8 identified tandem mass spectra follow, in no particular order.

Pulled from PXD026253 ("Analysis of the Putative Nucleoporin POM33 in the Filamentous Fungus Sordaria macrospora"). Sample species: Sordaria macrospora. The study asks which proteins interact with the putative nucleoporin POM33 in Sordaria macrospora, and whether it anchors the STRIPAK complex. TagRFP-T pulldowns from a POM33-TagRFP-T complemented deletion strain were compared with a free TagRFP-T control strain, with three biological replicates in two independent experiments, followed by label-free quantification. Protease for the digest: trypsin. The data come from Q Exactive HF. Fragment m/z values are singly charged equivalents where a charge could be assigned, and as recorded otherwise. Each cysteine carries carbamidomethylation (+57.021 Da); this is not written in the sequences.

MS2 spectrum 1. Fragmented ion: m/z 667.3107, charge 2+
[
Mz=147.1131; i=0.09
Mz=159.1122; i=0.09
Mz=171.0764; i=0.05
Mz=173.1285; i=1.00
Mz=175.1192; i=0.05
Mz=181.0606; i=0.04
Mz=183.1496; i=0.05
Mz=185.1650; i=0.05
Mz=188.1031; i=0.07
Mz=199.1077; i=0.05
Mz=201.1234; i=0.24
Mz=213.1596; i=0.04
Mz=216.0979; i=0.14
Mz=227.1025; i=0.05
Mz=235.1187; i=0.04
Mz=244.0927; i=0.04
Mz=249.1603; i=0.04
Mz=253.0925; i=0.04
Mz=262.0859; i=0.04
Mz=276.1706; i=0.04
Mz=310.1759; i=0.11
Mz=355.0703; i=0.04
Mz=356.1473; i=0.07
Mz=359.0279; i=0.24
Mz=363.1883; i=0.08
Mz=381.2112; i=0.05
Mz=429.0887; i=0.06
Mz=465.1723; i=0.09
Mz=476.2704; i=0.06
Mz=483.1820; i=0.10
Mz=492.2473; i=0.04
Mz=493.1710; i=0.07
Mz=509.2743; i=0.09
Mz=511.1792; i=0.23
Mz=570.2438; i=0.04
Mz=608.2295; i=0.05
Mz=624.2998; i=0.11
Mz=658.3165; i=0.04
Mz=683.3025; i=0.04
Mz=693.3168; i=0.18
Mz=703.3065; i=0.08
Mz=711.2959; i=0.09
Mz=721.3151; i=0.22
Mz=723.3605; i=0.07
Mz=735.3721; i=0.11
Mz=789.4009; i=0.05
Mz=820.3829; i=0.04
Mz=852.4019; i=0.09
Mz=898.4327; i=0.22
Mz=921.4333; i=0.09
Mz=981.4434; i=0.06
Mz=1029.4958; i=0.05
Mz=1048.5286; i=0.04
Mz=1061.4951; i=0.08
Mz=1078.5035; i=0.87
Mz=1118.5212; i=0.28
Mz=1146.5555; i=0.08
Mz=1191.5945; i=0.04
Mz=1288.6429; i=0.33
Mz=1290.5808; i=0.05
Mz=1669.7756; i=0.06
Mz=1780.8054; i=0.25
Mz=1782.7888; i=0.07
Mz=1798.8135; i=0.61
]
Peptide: NTGYYCVLTDK
P(correct): 90%
Matched intensity: 14% | Protein match: PTM1 protein (SMACR_02244, A0A8S8ZGT0) | Neutral mass: 1332.607 Da
Peak annotations: 147.11 [y_1+]; 188.10 [a_2+]; 216.10 [b_2+]; 363.19 [y_3+]; 476.27 [y_4+]; 735.37 [y_6+]; 898.43 [y_7+]; 1061.50 [y_8+]; 1118.52 [y_9+]

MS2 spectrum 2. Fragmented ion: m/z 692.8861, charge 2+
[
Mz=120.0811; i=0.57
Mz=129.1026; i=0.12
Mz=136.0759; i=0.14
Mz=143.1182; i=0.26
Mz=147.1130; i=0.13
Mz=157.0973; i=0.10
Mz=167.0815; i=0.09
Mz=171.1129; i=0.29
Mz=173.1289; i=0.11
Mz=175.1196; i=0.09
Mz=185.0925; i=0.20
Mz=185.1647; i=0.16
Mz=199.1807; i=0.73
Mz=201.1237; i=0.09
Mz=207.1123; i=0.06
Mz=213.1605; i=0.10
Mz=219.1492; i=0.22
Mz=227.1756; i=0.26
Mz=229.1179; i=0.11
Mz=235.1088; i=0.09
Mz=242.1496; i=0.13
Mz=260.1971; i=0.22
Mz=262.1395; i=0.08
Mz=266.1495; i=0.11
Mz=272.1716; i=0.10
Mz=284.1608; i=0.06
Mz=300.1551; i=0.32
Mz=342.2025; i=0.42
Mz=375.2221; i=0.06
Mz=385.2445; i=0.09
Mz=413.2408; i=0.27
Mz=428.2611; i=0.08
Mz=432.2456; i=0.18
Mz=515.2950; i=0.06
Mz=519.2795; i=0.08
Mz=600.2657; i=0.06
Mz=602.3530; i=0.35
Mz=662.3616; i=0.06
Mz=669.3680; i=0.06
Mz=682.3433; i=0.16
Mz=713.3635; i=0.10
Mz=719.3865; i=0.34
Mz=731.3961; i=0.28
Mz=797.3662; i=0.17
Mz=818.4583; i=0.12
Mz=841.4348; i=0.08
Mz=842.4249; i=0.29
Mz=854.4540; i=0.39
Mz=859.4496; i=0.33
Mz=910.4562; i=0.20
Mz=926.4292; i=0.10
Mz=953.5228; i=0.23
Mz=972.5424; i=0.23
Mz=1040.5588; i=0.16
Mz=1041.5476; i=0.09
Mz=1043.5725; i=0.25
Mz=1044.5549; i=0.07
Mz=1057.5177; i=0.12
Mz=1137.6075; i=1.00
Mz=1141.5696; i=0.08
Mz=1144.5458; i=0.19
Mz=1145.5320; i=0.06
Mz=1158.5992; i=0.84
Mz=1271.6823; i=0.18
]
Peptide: ILDALQEGLGDLK
P(correct): 99%
Matched intensity: 53% | Protein match: Transport protein USO1 (SMACR_09359, A0A8S8ZFR5) | Neutral mass: 1383.758 Da
Peak annotations: 129.10 [y_1-H2O+]; 143.12 [internal GL-CO]; 147.11 [y_1+]; 171.11 [internal GL]; 199.18 [a_2+]; 201.12 [internal LD-CO]; 227.18 [b_2+]; 229.12 [internal LD]; 242.15 [internal LQ]; 260.20 [y_2+]; 300.16 [internal LDA]; 342.20 [b_3+]; 375.22 [y_3+]; 385.24 [a_4+]; 413.24 [b_4+]; 432.25 [y_4+]; 602.35 [y_6+]; 731.40 [y_7+]; 841.43 [y_8-H2O+]; 842.42 [y_8-NH3+]; 859.45 [y_8+]; 953.52 [b_9+]; 972.54 [y_9+]; 1043.57 [y_10+]; 1141.57 [y_11-NH3+]; 1158.60 [y_11+]; 1271.68 [y_12+]

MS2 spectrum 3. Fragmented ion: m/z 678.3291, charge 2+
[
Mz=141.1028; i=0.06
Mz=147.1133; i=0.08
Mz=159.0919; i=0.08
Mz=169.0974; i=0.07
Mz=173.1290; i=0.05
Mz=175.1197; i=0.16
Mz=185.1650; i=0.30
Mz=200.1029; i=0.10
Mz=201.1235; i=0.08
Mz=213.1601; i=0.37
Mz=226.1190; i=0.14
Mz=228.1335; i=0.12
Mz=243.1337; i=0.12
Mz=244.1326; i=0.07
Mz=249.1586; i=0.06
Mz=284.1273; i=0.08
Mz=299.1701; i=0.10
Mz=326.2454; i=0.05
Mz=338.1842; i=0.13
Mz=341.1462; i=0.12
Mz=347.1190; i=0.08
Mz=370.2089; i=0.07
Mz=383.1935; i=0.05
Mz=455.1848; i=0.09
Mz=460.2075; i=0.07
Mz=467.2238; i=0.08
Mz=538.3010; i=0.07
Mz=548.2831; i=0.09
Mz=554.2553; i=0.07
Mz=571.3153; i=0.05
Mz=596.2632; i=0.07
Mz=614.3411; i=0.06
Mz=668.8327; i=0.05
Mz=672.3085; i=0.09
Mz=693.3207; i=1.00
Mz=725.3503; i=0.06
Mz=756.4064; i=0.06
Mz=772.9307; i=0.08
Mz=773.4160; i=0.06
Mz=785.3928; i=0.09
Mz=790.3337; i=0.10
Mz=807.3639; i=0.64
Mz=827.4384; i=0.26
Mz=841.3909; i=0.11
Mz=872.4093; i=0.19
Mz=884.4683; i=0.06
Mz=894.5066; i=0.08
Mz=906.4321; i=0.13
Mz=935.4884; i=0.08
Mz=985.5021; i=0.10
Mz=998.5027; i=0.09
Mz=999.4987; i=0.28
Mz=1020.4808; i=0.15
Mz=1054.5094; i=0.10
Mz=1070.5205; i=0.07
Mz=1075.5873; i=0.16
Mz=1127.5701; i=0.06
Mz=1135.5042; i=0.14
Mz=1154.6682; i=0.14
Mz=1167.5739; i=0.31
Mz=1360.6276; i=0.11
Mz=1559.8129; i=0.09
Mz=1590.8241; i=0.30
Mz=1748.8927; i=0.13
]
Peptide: TSPADVIM[Oxidation]FSGSK
P(correct): 90%
Matched intensity: 12% | Protein match: Peptidase C14 caspase domain-containing protein (SMACR_08290, A0A8S8ZJ58) | Neutral mass: 1354.644 Da
Peak annotations: 147.11 [y_1+]; 672.31 [y_6+]; 785.39 [y_7+]; 884.47 [y_8+]; 935.49 [y_9-CH4SO+]; 999.50 [y_9+]; 1070.52 [y_10+]; 1167.57 [y_11+]

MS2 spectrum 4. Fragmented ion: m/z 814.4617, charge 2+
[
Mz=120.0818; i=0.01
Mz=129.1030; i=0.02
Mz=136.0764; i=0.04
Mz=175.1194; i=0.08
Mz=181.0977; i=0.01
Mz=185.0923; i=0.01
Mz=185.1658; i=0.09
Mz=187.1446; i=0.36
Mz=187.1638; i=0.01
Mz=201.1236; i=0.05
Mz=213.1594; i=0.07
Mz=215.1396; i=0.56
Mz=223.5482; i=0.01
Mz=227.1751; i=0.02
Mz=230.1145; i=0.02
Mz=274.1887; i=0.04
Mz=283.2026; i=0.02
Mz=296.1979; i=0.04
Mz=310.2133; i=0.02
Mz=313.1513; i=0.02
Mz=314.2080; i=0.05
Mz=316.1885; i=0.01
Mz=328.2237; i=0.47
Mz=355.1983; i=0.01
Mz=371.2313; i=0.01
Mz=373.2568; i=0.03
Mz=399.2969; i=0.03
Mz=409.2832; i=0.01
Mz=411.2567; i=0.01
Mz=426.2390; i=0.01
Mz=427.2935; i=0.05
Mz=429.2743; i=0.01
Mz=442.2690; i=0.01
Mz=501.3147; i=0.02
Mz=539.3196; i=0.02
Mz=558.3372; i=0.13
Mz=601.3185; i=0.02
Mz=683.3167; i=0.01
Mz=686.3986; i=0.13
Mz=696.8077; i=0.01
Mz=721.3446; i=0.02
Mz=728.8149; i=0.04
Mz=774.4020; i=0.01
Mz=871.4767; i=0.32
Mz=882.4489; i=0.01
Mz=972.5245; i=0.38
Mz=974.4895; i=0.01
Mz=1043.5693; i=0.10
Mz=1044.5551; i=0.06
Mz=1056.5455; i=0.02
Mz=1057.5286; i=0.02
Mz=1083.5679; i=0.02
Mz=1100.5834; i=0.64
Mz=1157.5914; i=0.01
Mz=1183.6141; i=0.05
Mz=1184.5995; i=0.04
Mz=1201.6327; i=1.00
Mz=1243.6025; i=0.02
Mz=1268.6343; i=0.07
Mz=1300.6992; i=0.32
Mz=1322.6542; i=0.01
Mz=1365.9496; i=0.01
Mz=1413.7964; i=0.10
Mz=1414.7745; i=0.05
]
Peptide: TILVTGATGQQGGAVVR
P(correct): 99%
Matched intensity: 89% | Protein match: NmrA-like domain-containing protein (SMACR_05656, A0A8S8ZG92) | Neutral mass: 1626.909 Da
Peak annotations: 175.12 [y_1+]; 185.17 [internal LV-CO]; 187.14 [a_2+]; 201.12 [internal VT]; 213.16 [internal LV]; 215.14 [b_2+]; 227.18 [internal IL]; 230.11 [internal TGA]; 274.19 [y_2+]; 296.20 [internal LVT-H2O]; 310.21 [b_3-H2O+]; 314.21 [internal LVT]; 328.22 [b_3+]; 371.23 [internal LVTG]; 373.26 [y_3+]; 399.30 [a_4+]; 409.28 [b_4-H2O+]; 427.29 [b_4+]; 501.31 [y_5+]; 558.34 [y_6+]; 601.32 [y_13++]; 686.40 [y_7+]; 871.48 [y_9+]; 972.52 [y_10+]; 1043.57 [y_11+]; 1100.58 [y_12+]; 1183.61 [y_13-H2O+]; 1184.60 [y_13-NH3+]; 1201.63 [y_13+]; 1300.70 [y_14+]; 1413.80 [y_15+]

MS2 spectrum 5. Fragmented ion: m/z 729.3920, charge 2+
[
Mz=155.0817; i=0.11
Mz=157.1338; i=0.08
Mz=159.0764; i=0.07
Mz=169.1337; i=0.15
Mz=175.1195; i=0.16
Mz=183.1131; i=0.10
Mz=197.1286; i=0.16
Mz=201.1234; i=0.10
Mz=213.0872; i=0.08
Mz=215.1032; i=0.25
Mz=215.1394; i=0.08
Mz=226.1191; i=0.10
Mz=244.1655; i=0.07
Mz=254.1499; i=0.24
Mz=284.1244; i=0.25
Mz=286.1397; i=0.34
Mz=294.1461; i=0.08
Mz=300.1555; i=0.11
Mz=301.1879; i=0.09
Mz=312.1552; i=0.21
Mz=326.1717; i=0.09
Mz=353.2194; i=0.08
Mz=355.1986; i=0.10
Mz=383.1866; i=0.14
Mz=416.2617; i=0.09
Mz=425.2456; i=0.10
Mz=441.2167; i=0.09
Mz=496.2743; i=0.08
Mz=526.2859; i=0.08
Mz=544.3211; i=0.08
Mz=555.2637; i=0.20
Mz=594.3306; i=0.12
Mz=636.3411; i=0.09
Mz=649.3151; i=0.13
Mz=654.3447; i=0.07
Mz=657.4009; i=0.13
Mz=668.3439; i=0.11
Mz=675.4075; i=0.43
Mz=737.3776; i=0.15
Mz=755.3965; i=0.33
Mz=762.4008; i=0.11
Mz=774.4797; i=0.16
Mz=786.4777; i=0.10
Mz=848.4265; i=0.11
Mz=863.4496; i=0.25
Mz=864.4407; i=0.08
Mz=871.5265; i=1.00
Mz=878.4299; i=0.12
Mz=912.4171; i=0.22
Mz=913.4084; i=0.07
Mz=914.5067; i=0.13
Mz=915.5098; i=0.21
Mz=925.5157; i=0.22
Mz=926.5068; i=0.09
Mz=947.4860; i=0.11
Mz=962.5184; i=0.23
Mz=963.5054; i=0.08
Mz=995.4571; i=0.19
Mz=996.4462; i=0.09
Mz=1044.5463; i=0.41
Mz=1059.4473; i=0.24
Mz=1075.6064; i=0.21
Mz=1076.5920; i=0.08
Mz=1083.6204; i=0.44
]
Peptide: GPEVLVTLTTDQGK
P(correct): 90%
Matched intensity: 13% | Protein match: VWFA domain-containing protein (SMACR_00467, A0A8S9A381) | Neutral mass: 1456.769 Da
Peak annotations: 155.08 [b_2+]; 284.12 [b_3+]; 496.27 [b_5+]; 649.32 [y_6+]; 762.40 [y_7+]; 863.45 [y_8+]; 962.52 [y_9+]; 1075.61 [y_10+]

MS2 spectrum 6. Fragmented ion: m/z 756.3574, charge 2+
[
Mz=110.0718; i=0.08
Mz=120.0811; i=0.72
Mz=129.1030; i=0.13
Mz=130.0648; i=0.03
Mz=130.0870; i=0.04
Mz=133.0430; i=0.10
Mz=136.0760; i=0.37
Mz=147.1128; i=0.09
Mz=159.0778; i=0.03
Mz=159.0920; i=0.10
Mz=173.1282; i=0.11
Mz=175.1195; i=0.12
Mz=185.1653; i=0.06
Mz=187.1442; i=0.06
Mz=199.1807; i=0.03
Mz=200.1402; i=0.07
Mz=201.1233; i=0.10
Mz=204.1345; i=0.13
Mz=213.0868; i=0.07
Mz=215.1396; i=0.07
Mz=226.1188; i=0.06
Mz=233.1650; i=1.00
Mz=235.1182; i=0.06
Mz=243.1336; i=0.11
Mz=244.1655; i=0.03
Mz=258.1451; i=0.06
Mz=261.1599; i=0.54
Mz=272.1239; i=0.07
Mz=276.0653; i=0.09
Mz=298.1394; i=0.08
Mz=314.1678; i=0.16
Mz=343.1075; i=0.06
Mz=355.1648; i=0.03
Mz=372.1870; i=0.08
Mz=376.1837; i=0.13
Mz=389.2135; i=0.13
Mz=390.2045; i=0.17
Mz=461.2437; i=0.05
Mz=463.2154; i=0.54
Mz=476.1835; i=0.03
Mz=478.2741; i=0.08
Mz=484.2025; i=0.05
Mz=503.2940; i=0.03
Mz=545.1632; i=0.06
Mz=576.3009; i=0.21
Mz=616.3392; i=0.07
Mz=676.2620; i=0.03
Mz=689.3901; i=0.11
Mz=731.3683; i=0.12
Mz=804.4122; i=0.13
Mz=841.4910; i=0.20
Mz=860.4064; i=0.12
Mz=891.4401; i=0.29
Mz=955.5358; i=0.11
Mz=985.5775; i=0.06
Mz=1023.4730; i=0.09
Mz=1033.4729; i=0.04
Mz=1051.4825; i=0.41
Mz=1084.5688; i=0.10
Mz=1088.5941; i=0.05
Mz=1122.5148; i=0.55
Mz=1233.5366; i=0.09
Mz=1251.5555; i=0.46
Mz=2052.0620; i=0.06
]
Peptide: FLEACSDLISGDGK
P(correct): 99%
Matched intensity: 68% | Protein match: Asl1-like glycosyl hydrolase catalytic domain-containing protein (SMACR_07269, A0A8S8ZTB0) | Neutral mass: 1510.700 Da
Peak annotations: 120.08 [immonium F]; 129.10 [y_1-H2O+]; 130.09 [y_1-NH3+]; 133.04 [immonium C(cam)]; 147.11 [y_1+]; 173.13 [internal IS-CO]; 201.12 [internal IS]; 204.13 [y_2+]; 215.14 [internal LE-CO]; 233.17 [a_2+]; 243.13 [internal LE]; 258.15 [internal ISG]; 261.16 [b_2+]; 372.19 [b_3-H2O+]; 376.18 [y_4+]; 390.20 [b_3+]; 461.24 [b_4+]; 463.22 [y_5+]; 476.18 [internal CSDL]; 576.30 [y_6+]; 689.39 [y_7+]; 804.41 [y_8+]; 891.44 [y_9+]; 1033.47 [y_10-H2O+]; 1051.48 [y_10+]; 1122.51 [y_11+]; 1233.54 [y_12-H2O+]; 1251.56 [y_12+]

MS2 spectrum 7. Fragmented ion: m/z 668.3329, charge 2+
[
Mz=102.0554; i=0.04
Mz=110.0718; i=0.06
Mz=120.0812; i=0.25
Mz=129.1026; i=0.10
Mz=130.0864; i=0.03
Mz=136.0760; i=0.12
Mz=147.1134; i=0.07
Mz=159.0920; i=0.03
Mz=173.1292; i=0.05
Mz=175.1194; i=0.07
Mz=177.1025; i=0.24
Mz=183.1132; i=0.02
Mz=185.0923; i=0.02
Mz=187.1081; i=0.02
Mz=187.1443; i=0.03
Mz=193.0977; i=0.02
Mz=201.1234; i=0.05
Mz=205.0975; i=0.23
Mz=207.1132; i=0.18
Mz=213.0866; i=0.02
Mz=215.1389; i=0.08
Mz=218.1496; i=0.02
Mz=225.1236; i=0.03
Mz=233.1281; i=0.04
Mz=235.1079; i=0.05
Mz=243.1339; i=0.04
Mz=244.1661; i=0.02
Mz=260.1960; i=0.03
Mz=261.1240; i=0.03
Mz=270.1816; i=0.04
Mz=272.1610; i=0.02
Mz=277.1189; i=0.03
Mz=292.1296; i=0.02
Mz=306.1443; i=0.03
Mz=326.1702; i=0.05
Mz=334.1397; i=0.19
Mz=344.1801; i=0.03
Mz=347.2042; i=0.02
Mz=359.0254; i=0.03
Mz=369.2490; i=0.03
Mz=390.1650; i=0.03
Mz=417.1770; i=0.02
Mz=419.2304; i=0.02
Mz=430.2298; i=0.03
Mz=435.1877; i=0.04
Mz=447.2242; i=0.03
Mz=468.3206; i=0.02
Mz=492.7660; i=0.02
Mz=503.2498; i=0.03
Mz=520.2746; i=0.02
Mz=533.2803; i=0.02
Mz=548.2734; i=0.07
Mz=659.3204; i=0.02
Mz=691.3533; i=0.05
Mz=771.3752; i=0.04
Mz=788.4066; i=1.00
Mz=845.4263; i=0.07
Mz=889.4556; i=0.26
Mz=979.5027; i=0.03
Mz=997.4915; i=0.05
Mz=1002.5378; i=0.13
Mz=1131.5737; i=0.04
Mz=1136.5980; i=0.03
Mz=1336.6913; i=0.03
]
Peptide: GFELTPGTWATR
P(correct): 90%
Matched intensity: 68% | Neutral mass: 1334.651 Da
Peak annotations: 102.06 [immonium E]; 120.08 [immonium F]; 159.09 [immonium W]; 175.12 [y_1+]; 177.10 [a_2+]; 187.14 [internal LT-CO]; 205.10 [b_2+]; 215.14 [internal LT]; 225.12 [internal EL-H2O]; 243.13 [internal EL]; 277.12 [internal FE]; 306.14 [a_3+]; 326.17 [internal ELT-H2O]; 334.14 [b_3+]; 344.18 [internal ELT]; 347.20 [y_3+]; 419.23 [a_4+]; 447.22 [b_4+]; 492.77 [y_9-H2O++]; 520.27 [a_5+]; 533.28 [y_4+]; 548.27 [b_5+]; 691.35 [y_6+]; 771.38 [y_7-NH3+]; 788.41 [y_7+]; 889.46 [y_8+]; 1002.54 [y_9+]; 1131.57 [y_10+]

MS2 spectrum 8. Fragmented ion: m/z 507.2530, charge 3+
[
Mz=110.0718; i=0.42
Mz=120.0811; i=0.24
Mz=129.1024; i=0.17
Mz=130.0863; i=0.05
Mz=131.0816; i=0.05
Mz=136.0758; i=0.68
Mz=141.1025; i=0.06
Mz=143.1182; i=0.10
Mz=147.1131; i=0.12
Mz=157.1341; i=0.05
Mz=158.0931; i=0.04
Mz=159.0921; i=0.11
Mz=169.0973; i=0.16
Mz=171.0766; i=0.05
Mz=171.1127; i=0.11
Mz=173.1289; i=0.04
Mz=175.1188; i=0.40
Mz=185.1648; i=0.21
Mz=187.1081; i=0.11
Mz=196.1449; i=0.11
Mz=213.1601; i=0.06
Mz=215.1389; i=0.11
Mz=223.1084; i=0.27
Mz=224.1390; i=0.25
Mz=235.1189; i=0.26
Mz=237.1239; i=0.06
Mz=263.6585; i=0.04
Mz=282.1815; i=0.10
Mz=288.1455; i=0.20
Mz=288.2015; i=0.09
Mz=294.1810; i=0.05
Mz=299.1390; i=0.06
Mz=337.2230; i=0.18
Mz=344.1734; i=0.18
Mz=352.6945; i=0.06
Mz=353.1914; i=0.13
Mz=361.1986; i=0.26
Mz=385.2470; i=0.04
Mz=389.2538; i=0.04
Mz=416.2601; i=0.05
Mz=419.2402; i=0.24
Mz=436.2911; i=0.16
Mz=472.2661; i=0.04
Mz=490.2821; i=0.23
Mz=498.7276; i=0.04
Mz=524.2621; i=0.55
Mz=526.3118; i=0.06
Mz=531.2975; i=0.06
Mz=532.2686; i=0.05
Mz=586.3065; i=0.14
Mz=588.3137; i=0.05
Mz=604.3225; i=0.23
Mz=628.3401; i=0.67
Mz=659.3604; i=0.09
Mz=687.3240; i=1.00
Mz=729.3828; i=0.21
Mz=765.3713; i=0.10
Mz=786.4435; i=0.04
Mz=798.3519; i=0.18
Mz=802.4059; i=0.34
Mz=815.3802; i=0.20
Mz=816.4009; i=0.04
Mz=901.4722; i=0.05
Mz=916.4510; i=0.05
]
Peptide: HPALANTQYYWR
P(correct): 99%
Matched intensity: 55% | Protein match: Uncharacterized protein (SMACR_08364, A0A8S8ZQN4) | Neutral mass: 1518.737 Da
Peak annotations: 110.07 [immonium H]; 136.08 [immonium Y]; 141.10 [internal PA-CO]; 158.09 [y_1-NH3+]; 159.09 [immonium W]; 169.10 [internal PA]; 175.12 [y_1+]; 235.12 [b_2+]; 282.18 [internal PAL]; 288.15 [b_3-H2O+]; 344.17 [y_2-NH3+]; 353.19 [b_7++]; 361.20 [y_2+]; 419.24 [b_4+]; 472.27 [b_5-H2O+]; 490.28 [b_5+]; 524.26 [y_3+]; 586.31 [b_6-H2O+]; 604.32 [b_6+]; 687.32 [y_4+]; 798.35 [y_5-NH3+]; 815.38 [y_5+]; 816.40 [b_8-NH3+]